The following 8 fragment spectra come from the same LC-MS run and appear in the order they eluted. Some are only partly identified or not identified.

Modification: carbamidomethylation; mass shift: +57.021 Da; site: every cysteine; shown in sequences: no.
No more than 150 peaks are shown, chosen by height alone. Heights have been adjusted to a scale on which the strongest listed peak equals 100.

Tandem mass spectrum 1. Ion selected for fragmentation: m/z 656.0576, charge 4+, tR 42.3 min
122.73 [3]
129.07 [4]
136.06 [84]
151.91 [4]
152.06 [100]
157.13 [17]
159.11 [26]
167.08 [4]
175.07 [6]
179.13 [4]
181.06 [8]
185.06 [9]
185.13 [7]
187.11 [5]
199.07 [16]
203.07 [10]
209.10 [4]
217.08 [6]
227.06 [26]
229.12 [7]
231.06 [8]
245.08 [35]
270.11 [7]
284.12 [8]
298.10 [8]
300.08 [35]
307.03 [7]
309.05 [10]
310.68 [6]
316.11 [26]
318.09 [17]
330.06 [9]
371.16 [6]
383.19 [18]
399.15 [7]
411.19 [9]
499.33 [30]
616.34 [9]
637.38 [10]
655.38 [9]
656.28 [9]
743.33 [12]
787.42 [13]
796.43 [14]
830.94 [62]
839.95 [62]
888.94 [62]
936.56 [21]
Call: EDALDDSVSSSSVHASPLASS(ph)PVRK [60%]; alternatively EDALDDSVSSSSVHASPLAS(ph)SPVRK [20%]; alternatively EDALDDSVSSSSVHAS(ph)PLASSPVRK [5%]
Same sequence; the site is what is uncertain.
Peaks accounted for for the first candidate:
- y4, 499.33
- y17²⁺, 888.94
- b2, 245.08
- b3, 316.11
- y9-H3PO4, 936.56
- y12-H3PO4²⁺, 616.34
- y16-H3PO4²⁺, 796.43
- y17-H3PO4²⁺, 839.95
- b2-H2O, 227.06
- b3-H2O, 298.10
- b4-H2O, 411.19
- a2, 217.08
- int. DDS-H2O, 300.08
- int. DDS, 318.09

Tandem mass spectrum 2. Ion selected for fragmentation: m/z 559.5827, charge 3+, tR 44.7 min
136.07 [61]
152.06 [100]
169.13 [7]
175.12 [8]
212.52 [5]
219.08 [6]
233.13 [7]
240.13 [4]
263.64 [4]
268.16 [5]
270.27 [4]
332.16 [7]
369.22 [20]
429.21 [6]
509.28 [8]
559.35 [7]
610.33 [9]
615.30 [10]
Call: M(ox)ALPPQEDATAS(ph)PPR [95%]
PTMs: oxidation on M1 and phosphorylation on S12 | Calculated monoisotopic mass: 1675.7277 Da | Bond coverage: 5 of 14
Peaks accounted for:
- y1, 175.12
- y3, 369.22
- b2, 219.08
- b3, 332.16
- b4, 429.21
- y5-H3PO4, 509.28
- y6-H3PO4, 610.33
- b3-CH4SO, 268.16

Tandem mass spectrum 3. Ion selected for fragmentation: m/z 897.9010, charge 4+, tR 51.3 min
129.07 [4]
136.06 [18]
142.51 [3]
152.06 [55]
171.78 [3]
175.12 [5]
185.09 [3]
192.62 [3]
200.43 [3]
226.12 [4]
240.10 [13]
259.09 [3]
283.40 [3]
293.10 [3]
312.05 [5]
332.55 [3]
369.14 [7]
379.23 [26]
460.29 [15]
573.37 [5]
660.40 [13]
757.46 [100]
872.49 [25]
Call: EQEESLGSPVHHS(ph)PFDAQTTGDGTEDPSLTALR [20%]; alternatively EQEESLGS(ph)PVHHSPFDAQTTGDGTEDPSLTALR [20%]
Same sequence; the site is what is uncertain.
Peaks accounted for for the first candidate:
- y1, 175.12
- y4, 460.29
- y5, 573.37
- y6, 660.40
- y7, 757.46
- y7²⁺, 379.23
- b2-H2O, 240.10
- b3-H2O, 369.14
- int. SP, 185.09
- int. EE, 259.09

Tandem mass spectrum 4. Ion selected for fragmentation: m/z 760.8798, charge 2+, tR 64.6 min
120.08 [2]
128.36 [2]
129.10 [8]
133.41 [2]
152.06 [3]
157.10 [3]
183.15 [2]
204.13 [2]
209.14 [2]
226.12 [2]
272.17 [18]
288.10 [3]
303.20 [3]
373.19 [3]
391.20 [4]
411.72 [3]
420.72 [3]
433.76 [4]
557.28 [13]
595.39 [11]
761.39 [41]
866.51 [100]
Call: GVSMS(ph)LPSSPLLPR [50%]; alternatively GVS(ph)MSLPSSPLLPR [40%]
Same sequence; the site is what is uncertain.
Peaks accounted for for the first candidate:
- y2, 272.17
- y5, 595.39
- y8, 866.51
- y8²⁺, 433.76
- b2, 157.10
- b3-H2O, 226.12
- b6-H3PO4, 557.28
- a2, 129.10

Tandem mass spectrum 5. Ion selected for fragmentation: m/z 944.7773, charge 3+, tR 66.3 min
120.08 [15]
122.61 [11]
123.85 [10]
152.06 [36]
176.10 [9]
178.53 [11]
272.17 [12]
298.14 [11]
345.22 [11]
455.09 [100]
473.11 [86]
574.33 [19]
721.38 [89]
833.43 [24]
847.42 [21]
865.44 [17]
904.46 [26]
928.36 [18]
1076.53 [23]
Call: LVAS(ph)LQDSSLEEEQFTAAMQTQGLR [25%]; alternatively LVASLQDSS(ph)LEEEQFTAAMQTQGLR [15%]; alternatively LVASLQDS(ph)SLEEEQFTAAMQTQGLR [15%]
Same sequence; the site is what is uncertain.
Peaks accounted for for the first candidate:
- y3, 345.22
- y5, 574.33
- y7, 833.43
- y8, 904.46
- y10, 1076.53
- immonium F, 120.08

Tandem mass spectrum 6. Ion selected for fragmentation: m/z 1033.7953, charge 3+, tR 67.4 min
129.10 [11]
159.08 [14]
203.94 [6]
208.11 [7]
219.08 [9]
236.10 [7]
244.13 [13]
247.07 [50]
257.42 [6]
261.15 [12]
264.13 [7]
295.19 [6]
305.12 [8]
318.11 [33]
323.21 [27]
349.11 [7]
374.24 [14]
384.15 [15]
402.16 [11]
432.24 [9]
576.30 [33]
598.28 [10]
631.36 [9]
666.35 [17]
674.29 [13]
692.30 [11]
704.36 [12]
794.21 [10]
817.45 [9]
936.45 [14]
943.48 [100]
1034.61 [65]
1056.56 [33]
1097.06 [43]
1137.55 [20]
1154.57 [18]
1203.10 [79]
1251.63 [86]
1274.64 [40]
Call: TGSSS(ph)PPGGPPKPGSQLDSMLGS(ph)LQSDLNK [55%]; alternatively TGS(ph)SSPPGGPPKPGSQLDSMLGS(ph)LQSDLNK [20%]; alternatively TGSS(ph)SPPGGPPKPGSQLDSMLGS(ph)LQSDLNK [10%]
Same sequence; the site is what is uncertain.
Peaks accounted for for the first candidate:
- y2, 261.15
- y3, 374.24
- y5, 576.30
- y6, 704.36
- y7, 817.45
- b2, 159.08
- y1-H2O, 129.10
- y2-NH3, 244.13
- y9-H3PO4, 943.48
- y10-H3PO4, 1056.56
- y12-H3PO4, 1274.64
- y21-H2O²⁺, 1137.55
- y24-H3PO4²⁺, 1203.10
- y25-H3PO4²⁺, 1251.63
- b5-H3PO4, 402.16
- int. SM, 219.08
- int. PPK, 323.21
- int. PGSQLD, 598.28

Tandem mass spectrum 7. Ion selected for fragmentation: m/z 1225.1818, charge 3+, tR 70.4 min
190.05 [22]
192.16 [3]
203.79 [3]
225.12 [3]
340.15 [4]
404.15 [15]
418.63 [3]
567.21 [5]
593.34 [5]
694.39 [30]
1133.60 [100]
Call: (ac)-M(ox)VDYSVWDHIEVS(ph)DDEDETHPNIDTASLFR [25%]; alternatively (ac)-M(ox)VDYS(ph)VWDHIEVSDDEDETHPNIDTASLFR [20%]; alternatively (ac)-M(ox)VDYSVWDHIEVSDDEDET(ph)HPNIDTASLFR [10%]
Same sequence; the site is what is uncertain.
Peaks accounted for for the first candidate:
- y5, 593.34
- y6, 694.39
- y10, 1133.60
- b1, 190.05
- b3, 404.15
- b4, 567.21
- b3-CH4SO, 340.15

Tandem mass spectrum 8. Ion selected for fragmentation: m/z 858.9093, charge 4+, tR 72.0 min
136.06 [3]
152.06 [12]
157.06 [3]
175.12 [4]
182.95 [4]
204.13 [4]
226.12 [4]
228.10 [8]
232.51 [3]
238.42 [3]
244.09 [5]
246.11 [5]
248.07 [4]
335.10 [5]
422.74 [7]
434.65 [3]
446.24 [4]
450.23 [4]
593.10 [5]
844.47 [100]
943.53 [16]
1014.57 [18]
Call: SCSPS(ph)PVSPQVQPQAADTISDSVAVPASLLGMR [25%]; alternatively SCSPSPVS(ph)PQVQPQAADTISDSVAVPASLLGMR [20%]
Same sequence; the site is what is uncertain.
Peaks accounted for for the first candidate:
- y1, 175.12
- y8, 844.47
- y8²⁺, 422.74
- y9, 943.53
- y10, 1014.57
- b2, 248.07
- b3, 335.10
- int. PQ, 226.12

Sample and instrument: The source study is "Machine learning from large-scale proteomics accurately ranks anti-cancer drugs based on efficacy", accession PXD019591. The sample originates from Homo sapiens. Sample conditions: material: cancer cell line. Digestion of the proteins employed trypsin. Acquired on Q Exactive Plus.